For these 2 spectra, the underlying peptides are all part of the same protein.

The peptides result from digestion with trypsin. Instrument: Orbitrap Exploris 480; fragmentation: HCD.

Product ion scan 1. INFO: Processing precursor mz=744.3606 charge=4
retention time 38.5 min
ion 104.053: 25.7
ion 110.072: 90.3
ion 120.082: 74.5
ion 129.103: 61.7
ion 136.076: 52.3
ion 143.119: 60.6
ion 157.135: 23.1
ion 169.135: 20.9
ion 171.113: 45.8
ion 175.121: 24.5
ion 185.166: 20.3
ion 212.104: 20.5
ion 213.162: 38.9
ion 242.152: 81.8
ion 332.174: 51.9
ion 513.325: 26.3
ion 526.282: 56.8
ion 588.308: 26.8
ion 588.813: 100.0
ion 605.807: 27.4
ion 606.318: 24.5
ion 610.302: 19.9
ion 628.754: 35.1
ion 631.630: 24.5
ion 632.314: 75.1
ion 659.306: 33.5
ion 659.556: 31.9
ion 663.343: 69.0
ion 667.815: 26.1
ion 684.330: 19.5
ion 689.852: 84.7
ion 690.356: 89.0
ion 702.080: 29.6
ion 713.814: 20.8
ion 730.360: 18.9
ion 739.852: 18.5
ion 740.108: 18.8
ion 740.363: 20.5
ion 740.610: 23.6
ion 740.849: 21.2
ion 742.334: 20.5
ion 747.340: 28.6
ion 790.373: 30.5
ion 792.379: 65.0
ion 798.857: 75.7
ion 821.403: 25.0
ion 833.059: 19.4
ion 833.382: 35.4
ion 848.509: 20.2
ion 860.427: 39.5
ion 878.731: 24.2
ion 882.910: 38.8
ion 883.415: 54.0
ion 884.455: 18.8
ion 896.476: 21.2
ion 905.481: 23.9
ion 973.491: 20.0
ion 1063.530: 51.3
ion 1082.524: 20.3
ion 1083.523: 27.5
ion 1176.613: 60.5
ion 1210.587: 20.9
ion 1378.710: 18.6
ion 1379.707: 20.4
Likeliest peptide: GLAVHEAAFADHDFDPAFGTLEHGFFR
Estimated probability: 99%
Alternatives: none
Labelled peaks: imm. H (110.072); imm. F (120.082); a2 (143.119); b2 (171.113); y1 (175.121); b3 (242.152); y5(2+) (332.174); y4 (526.282); y10(2+) (605.807); b12(2+) (610.302); y16(3+) (631.630); y11-H2O(2+) (632.314); y5 (663.343); b13(2+) (667.815); y12(2+) (689.852); y12(2+) iso1 (690.356); prec-H2O(4+) (739.852); prec-NH3(4+) (740.108); prec-NH3(4+) iso1 (740.363); prec-NH3(4+) iso2 (740.610); y6 (792.379); b15(2+) (798.857); y22(3+) (833.059); y23(3+) (878.731); b17(2+) (882.910); b17(2+) iso1 (883.415); b9 (896.476); y7 (905.481); y9 (1063.530); b11 (1082.524); y10 (1210.587); y12 (1378.710); y12 iso1 (1379.707)

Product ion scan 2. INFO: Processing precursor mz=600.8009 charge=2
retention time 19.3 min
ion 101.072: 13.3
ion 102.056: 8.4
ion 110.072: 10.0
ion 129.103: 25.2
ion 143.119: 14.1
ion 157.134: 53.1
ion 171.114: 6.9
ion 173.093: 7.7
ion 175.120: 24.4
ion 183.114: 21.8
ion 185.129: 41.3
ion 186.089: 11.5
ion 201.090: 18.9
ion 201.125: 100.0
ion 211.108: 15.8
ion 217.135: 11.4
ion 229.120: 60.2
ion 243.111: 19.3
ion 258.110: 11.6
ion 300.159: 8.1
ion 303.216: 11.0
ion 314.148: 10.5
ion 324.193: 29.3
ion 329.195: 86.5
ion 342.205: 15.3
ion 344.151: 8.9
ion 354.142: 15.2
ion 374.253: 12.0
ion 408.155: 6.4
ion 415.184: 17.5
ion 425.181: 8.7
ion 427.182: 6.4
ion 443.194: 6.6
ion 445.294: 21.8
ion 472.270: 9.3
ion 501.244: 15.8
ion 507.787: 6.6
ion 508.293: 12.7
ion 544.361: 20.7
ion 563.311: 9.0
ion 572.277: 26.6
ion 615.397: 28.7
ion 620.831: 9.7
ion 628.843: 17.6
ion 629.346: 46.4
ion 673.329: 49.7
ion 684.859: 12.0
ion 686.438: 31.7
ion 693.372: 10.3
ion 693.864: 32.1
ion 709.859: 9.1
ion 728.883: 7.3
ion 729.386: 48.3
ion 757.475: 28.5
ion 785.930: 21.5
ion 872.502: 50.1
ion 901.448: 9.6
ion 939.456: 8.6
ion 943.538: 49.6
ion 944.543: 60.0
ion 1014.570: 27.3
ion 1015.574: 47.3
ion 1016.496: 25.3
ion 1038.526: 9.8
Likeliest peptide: ALDDLTAGDPGR
Estimated probability: 99%
Alternatives: none
Labelled peaks: a2 (157.134); y1 (175.120); b2 (185.129); b3 (300.159); y3 (329.195); b4 (415.184); y5 (501.244); y6 (572.277); y7 (673.329); y9 (901.448)

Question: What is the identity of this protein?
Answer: Glycoside hydrolase (C3Y92_20385, A0A4V0YRF6, Solidesulfovibrio carbinolicus).

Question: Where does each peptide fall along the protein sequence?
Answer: ALDDLTAGDPGR (264-275), GLAVHEAAFADHDFDPAFGTLEHGFFR (408-434).

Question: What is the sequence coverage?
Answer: The protein has 656 residues and they cover 39 of them (6%).